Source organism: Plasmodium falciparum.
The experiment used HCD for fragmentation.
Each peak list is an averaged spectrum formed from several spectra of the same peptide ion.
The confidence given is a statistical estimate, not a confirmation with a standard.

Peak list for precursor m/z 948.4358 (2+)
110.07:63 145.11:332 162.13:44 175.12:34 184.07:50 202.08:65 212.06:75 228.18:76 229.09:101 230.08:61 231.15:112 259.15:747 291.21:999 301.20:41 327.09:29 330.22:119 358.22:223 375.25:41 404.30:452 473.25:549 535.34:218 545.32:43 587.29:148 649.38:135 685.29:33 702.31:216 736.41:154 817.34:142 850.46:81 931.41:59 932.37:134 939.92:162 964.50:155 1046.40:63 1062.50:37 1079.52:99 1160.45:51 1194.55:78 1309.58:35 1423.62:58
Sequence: [+144.1021]-NVDNDDDNNSNMLK[+144.1021], probability 0.99
Backbone bonds with an ion: 13 of 13 | Residues whose order the peaks leave open: none
Marked peaks:
tag ion	145.11
int NS-H2O	184.07
int NS	202.08
int NN	229.09
int DN	230.08
a1	231.15
b1	259.15
y1	291.21
a2	330.22
b2	358.22
y2	404.30
b3	473.25
y3	535.34
b4	587.29
y4	649.38
b5-NH3	685.29
b5	702.31
y5	736.41
b6	817.34
y6	850.46
b7	932.37
prec-NH3(2+)	939.92
y7	964.50
b8	1046.40
y8-NH3	1062.50
y8	1079.52
b9	1160.45
y9	1194.55
y10	1309.58
y11	1423.62